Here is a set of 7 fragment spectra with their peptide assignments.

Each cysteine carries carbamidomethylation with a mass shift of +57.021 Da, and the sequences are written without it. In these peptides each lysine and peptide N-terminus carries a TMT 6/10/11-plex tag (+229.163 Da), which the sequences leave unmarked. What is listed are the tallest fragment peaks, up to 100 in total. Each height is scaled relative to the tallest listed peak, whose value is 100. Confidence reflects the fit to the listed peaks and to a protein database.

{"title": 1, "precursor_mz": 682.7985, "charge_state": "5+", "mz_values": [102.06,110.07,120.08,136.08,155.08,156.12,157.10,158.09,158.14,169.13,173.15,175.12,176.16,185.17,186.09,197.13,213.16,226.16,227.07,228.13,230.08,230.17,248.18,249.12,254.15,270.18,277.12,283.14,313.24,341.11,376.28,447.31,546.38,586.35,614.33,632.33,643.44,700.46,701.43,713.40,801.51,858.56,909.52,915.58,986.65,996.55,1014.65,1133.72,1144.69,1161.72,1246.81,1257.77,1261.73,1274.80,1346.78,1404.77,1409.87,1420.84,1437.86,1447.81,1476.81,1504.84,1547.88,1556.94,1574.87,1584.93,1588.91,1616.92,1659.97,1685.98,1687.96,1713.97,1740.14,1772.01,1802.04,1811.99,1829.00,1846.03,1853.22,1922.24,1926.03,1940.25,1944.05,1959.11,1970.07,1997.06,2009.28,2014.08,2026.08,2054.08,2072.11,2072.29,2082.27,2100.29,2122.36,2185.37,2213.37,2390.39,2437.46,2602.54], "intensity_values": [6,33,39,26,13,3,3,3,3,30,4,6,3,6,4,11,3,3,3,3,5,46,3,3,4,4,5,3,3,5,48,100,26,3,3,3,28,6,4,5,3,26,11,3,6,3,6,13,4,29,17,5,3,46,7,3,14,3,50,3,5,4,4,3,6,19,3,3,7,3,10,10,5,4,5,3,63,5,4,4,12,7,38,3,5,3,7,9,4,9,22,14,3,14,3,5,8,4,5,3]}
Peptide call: LGGVIKEKLNLSCIHSPVVNELM[+15.9949]R
How sure: probable, 90%
Other candidates: nothing close
Mass error: +0.1 ppm | Bonds covered: 7 of 23 | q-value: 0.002 | From protein: Nucleolar protein 58 (NOP58, Q9Y2X3) | Measured neutral mass: 3408.956 Da
Explained peaks:
* 175.12 = y1 +R
* 1740.14 = b10
* 1853.22 = b11 +L
* 1940.25 = b12 +S
* 2100.29 = b13 +C
* 2213.37 = b14 +I
* 2437.46 = b16 +HS
* 158.09 = y1-NH3
* 614.33 = y5-CH4SO
* 713.40 = y6-CH4SO
* 909.52 = y8-CH4SO
* 996.55 = y9-CH4SO
* 1922.24 = b12-H2O
* 2082.27 = b13-H2O
* 2072.29 = a13
* 2185.37 = a14
* 102.06 = immonium E
* 110.07 = immonium H
* 230.17 = tag ion

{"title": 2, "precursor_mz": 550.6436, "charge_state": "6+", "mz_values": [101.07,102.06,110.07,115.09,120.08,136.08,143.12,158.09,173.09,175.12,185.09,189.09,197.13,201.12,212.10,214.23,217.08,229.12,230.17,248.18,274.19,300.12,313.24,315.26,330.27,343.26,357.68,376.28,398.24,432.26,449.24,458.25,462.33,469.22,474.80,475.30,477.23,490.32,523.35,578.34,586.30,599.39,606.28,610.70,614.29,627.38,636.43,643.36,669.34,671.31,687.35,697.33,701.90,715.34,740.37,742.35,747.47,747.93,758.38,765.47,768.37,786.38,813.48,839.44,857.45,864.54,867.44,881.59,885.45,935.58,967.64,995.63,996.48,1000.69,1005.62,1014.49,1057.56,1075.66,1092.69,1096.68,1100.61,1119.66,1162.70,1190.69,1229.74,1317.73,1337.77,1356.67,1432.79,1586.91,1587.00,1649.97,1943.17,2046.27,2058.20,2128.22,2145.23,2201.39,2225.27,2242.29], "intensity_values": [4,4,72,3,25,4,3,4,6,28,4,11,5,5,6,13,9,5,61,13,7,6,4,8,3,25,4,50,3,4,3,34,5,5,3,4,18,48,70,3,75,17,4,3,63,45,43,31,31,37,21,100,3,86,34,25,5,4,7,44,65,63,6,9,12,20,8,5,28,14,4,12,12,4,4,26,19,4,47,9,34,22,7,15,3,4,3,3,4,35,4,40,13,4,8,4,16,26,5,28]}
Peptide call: LFHVSEDPSDLNEKHPNLVHKR
How sure: confident, 99%
Other candidates: nothing close
Mass error: -0.3 ppm | Bonds covered: 15 of 21 | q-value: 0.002 | From protein: Glycogen debranching enzyme (AGL, P35573) | Measured neutral mass: 3297.818 Da
Explained peaks:
* 175.12 = y1 +R
* 881.59 = y5
* 995.63 = y6 +N
* 1092.69 = y7 +P
* 1229.74 = y8 +H
* 1587.00 = y9 +K
* 610.70 = y11^3 +NE
* 1943.17 = y12 +L
* 2058.20 = y13 +D
* 2145.23 = y14 +S
* 2242.29 = y15 +P
* 343.26 = b1 +L
* 490.32 = b2 +F
* 627.38 = b3 +H
* 813.48 = b5 +VS
* 1057.56 = b7 +ED
* 1356.67 = b10 +PSD
* 158.09 = y1-NH3
* 1075.66 = y7-NH3
* 2128.22 = y14-NH3
* 2225.27 = y15-NH3
* 398.24 = b5-H2O^2
* 315.26 = a1
* 462.33 = a2
* 599.39 = a3
* 300.12 = internal DPS
* 102.06 = immonium E
* 110.07 = immonium H
* 120.08 = immonium F
* 230.17 = tag ion

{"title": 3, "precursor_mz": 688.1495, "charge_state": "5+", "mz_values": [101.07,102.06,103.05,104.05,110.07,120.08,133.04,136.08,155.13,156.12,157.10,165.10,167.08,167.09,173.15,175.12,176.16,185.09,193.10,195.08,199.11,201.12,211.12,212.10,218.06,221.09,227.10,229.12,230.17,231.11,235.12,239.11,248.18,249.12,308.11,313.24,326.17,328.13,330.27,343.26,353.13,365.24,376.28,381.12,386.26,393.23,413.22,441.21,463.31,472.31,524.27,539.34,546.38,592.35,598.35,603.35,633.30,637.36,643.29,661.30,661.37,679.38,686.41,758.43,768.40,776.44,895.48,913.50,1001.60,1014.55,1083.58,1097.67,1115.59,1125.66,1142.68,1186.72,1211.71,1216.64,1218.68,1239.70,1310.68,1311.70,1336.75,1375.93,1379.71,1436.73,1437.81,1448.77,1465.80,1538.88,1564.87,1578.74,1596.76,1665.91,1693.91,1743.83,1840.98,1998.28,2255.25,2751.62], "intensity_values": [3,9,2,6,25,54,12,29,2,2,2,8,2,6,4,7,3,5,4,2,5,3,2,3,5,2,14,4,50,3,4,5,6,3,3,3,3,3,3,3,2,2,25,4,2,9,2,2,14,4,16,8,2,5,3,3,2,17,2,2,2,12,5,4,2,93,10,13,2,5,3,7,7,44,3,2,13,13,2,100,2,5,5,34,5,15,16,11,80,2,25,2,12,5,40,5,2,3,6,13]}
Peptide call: YMIMKNPEVEFCGYTTTHPSESK
How sure: confident, 99%
Other candidates: nothing close
Mass error: -0.3 ppm | Bonds covered: 22 of 22 | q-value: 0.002 | From protein: DNA-directed RNA polymerases I and III subunit RPAC2 (POLR1D, P0DPB6) | Measured neutral mass: 3435.711 Da
Explained peaks:
* 376.28 = y1 +K
* 463.31 = y2 +S
* 592.35 = y3 +E
* 679.38 = y4 +S
* 776.44 = y5 +P
* 913.50 = y6 +H
* 1014.55 = y7 +T
* 1115.59 = y8 +T
* 1216.64 = y9 +T
* 1379.71 = y10 +Y
* 1436.73 = y11 +G
* 1596.76 = y12 +C
* 1743.83 = y13 +F
* 393.23 = b1 +Y
* 524.27 = b2 +M
* 637.36 = b3 +I
* 768.40 = b4 +M
* 1125.66 = b5 +K
* 1239.70 = b6 +N
* 1336.75 = b7 +P
* 1465.80 = b8 +E
* 1564.87 = b9 +V
* 1693.91 = b10 +E
* 1840.98 = b11 +F
* 661.37 = y4-H2O
* 758.43 = y5-H2O
* 895.48 = y6-H2O
* 1578.74 = y12-H2O
* 1448.77 = b8-NH3
* 365.24 = a1
* 1097.67 = a5
* 1211.71 = a6
* 1437.81 = a8
* 1665.91 = a10
* 157.10 = internal PS-CO
* 167.08 = internal PS-H2O
* 185.09 = internal PS
* 193.10 = internal GY-CO
* 199.11 = internal PE-CO
* 201.12 = internal EV-CO
* 211.12 = internal TH-CO
* 212.10 = internal NP
* 218.06 = internal CG
* 221.09 = internal GY
* 227.10 = internal PE
* 229.12 = internal EV
* 235.12 = internal HP
* 239.11 = internal TH
* 308.11 = internal FC
* 326.17 = internal PEV
* 381.12 = internal CGY
* 441.21 = internal TTTH
* 472.31 = internal KN
* 603.35 = internal MKN
* 102.06 = immonium E
* 104.05 = immonium M
* 110.07 = immonium H
* 120.08 = immonium F
* 133.04 = immonium C(cam)
* 136.08 = immonium Y
* 230.17 = tag ion

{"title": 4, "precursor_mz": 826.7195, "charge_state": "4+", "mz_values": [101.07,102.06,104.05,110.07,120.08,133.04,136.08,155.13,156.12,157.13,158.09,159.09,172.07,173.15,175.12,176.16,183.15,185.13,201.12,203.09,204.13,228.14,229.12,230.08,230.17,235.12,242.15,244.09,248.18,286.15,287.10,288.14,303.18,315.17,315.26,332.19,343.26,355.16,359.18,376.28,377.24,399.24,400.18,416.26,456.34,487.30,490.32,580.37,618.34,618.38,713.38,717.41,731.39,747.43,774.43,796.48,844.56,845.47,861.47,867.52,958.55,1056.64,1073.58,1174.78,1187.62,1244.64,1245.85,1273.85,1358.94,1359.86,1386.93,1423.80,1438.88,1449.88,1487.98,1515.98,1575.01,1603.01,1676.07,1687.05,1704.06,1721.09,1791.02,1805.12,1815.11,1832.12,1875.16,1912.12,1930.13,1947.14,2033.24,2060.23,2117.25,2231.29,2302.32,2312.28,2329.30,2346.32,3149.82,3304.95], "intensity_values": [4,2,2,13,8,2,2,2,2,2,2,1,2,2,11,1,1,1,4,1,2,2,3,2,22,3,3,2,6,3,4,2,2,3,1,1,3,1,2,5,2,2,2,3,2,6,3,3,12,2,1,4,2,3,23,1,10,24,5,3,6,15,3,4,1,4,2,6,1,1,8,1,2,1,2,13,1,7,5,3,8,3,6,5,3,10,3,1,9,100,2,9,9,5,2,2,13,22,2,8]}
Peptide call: EKTKVIESTQDLGNDLAGVMALQR
How sure: confident, 99%
Other candidates: nothing close
Mass error: +0.4 ppm | Bonds covered: 20 of 23 | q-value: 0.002 | From protein: Spectrin beta chain, non-erythrocytic 1 (SPTBN1, Q01082) | Measured neutral mass: 3302.849 Da
Explained peaks:
* 175.12 = y1 +R
* 303.18 = y2 +Q
* 416.26 = y3 +L
* 487.30 = y4 +A
* 618.34 = y5 +M
* 717.41 = y6 +V
* 774.43 = y7 +G
* 845.47 = y8 +A
* 958.55 = y9 +L
* 1073.58 = y10 +D
* 1187.62 = y11 +N
* 1244.64 = y12 +G
* 1174.78 = b4
* 1273.85 = b5 +V
* 1386.93 = b6 +I
* 1515.98 = b7 +E
* 1603.01 = b8 +S
* 1704.06 = b9 +T
* 1832.12 = b10 +Q
* 1947.14 = b11 +D
* 2060.23 = b12 +L
* 2117.25 = b13 +G
* 2231.29 = b14 +N
* 2346.32 = b15 +D
* 158.09 = y1-NH3
* 286.15 = y2-NH3
* 399.24 = y3-NH3
* 1930.13 = b11-NH3
* 2329.30 = b15-NH3
* 1245.85 = a5
* 1358.94 = a6
* 1487.98 = a7
* 1575.01 = a8
* 1676.07 = a9
* 157.13 = internal LA-CO
* 172.07 = internal GN
* 185.13 = internal LA
* 201.12 = internal DL-CO
* 203.09 = internal MA
* 228.14 = internal AGV
* 229.12 = internal DL
* 230.08 = internal ND
* 242.15 = internal LQ
* 244.09 = internal QD
* 287.10 = internal GND
* 288.14 = internal GVM
* 359.18 = internal AGVM
* 400.18 = internal DLGN
* 101.07 = immonium Q
* 102.06 = immonium E
* 104.05 = immonium M
* 230.17 = tag ion

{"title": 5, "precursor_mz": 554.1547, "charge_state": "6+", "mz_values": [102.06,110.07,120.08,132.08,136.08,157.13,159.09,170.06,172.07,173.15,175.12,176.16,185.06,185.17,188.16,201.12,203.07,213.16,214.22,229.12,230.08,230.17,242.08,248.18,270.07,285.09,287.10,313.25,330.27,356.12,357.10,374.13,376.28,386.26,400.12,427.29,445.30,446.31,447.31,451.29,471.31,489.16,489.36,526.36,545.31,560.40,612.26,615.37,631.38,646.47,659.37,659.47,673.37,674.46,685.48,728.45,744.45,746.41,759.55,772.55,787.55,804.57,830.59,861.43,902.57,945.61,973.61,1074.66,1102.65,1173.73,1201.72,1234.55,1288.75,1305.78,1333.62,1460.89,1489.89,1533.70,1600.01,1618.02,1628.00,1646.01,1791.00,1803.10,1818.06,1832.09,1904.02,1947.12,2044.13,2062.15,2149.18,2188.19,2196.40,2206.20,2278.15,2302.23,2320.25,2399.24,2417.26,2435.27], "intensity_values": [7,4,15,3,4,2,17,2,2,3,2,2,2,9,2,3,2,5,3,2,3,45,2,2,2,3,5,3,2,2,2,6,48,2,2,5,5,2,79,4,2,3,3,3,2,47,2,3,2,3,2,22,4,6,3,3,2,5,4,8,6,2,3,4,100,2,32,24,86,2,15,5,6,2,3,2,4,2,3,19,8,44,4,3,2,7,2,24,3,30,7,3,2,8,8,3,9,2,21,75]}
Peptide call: SKLDAEVSKWDDSGNDIIVLAK
How sure: confident, 99%
Other candidates: nothing close
Mass error: -0.0 ppm | Bonds covered: 20 of 21 | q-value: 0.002 | From protein: Catenin alpha-1 (CTNNA1, P35221) | Measured neutral mass: 3318.885 Da
Explained peaks:
* 376.28 = y1 +K
* 447.31 = y2 +A
* 560.40 = y3 +L
* 659.47 = y4 +V
* 772.55 = y5 +I
* 674.46 = b2 +SK
* 787.55 = b3 +L
* 902.57 = b4 +D
* 973.61 = b5 +A
* 1102.65 = b6 +E
* 1201.72 = b7 +V
* 1288.75 = b8 +S
* 1646.01 = b9 +K
* 1832.09 = b10 +W
* 1947.12 = b11 +D
* 2062.15 = b12 +D
* 2149.18 = b13 +S
* 2206.20 = b14 +G
* 2320.25 = b15 +N
* 2435.27 = b16 +D
* 1628.00 = b9-H2O
* 2044.13 = b12-H2O
* 2188.19 = b14-H2O
* 2302.23 = b15-H2O
* 2417.26 = b16-H2O
* 646.47 = a2
* 759.55 = a3
* 945.61 = a5
* 1074.66 = a6
* 1173.73 = a7
* 1618.02 = a9
* 172.07 = internal GN
* 185.06 = internal DS-H2O
* 185.17 = internal IV-CO
* 201.12 = internal LD-CO
* 203.07 = internal DS
* 213.16 = internal IV
* 229.12 = internal LD
* 230.08 = internal ND
* 287.10 = internal GND
* 374.13 = internal DSGN
* 427.29 = internal SK-H2O
* 445.30 = internal SK
* 631.38 = internal SKW
* 659.37 = internal KWD
* 746.41 = internal SKWD
* 102.06 = immonium E
* 159.09 = immonium W
* 230.17 = tag ion

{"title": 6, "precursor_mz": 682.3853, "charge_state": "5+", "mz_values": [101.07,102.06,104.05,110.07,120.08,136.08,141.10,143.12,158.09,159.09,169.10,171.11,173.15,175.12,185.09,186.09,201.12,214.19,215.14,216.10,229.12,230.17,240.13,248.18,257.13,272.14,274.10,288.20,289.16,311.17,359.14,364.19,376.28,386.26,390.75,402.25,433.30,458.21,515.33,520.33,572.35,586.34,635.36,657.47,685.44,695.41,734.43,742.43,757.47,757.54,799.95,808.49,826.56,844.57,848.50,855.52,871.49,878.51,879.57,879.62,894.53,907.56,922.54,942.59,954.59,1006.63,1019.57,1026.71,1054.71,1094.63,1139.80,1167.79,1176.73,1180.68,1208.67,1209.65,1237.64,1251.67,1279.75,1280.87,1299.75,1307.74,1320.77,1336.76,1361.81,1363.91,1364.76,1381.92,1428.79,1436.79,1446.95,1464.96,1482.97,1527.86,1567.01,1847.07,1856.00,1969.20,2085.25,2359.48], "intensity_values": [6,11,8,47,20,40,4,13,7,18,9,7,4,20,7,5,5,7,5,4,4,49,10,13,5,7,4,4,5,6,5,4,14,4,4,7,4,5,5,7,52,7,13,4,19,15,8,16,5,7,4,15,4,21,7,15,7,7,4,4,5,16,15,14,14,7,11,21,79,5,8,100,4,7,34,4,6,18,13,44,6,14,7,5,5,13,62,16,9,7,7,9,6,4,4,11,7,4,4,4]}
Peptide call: KAVSPLLLTTTNSSEGLSMGNYIGLINR
How sure: confident, 99%
Other candidates: nothing close
Mass error: +0.0 ppm | Bonds covered: 16 of 27 | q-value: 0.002 | From protein: Interferon-induced, double-stranded RNA-activated protein kinase (EIF2AK2, P19525) | Measured neutral mass: 3406.890 Da
Explained peaks:
* 175.12 = y1 +R
* 289.16 = y2 +N
* 402.25 = y3 +I
* 515.33 = y4 +L
* 572.35 = y5 +G
* 685.44 = y6 +I
* 848.50 = y7 +Y
* 1019.57 = y9 +GN
* 1237.64 = y11 +SM
* 757.54 = b3 +KAV
* 844.57 = b4 +S
* 1054.71 = b6 +PL
* 1167.79 = b7 +L
* 1280.87 = b8 +L
* 1381.92 = b9 +T
* 1482.97 = b10 +T
* 158.09 = y1-NH3
* 272.14 = y2-NH3
* 826.56 = b4-H2O
* 1363.91 = b9-H2O
* 1464.96 = b10-H2O
* 1026.71 = a6
* 1139.80 = a7
* 274.10 = internal SEG
* 102.06 = immonium E
* 104.05 = immonium M
* 136.08 = immonium Y
* 230.17 = tag ion

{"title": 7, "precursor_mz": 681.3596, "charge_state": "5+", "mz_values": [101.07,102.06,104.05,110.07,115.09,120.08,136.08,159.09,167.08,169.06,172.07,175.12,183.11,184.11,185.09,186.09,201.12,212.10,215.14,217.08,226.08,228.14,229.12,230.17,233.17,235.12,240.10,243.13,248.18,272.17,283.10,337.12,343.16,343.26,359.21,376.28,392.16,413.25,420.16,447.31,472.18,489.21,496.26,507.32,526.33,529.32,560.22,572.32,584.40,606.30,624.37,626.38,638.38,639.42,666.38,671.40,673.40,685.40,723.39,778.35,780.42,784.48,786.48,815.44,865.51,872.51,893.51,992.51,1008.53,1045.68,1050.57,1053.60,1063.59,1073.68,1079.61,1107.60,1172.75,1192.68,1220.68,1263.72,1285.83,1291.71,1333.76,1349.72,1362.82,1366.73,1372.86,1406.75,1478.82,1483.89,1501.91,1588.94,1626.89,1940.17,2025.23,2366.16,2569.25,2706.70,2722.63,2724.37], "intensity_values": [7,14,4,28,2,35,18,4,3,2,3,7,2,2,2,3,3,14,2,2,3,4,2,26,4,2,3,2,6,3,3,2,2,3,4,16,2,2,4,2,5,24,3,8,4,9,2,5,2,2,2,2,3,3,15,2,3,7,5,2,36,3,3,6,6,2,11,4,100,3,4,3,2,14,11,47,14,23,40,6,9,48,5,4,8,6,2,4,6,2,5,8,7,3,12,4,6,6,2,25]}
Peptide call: LKASSQVLSESPSQDSLDAFMSEMK
How sure: probable, 90%
Other candidates: nothing close
Mass error: -1.5 ppm | Bonds covered: 10 of 24 | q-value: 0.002 | From protein: Kanadaptin (SLC4A1AP, Q9BWU0) | Measured neutral mass: 3401.762 Da
Explained peaks:
* 376.28 = y1 +K
* 507.32 = y2 +M
* 723.39 = y4 +SE
* 343.26 = b1 +L
* 1073.68 = b6
* 1172.75 = b7 +V
* 1285.83 = b8 +L
* 1372.86 = b9 +S
* 1501.91 = b10 +E
* 1588.94 = b11 +S
* 1483.89 = b10-H2O
* 1045.68 = a6
* 101.07 = immonium Q
* 102.06 = immonium E
* 104.05 = immonium M
* 120.08 = immonium F
* 230.17 = tag ion

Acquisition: In terms of species, the sample is from Homo sapiens. The proteins had been digested by trypsin. Acquisition instrument: Q Exactive HF-X. Charge deconvolution was applied to those fragments whose charge was readable.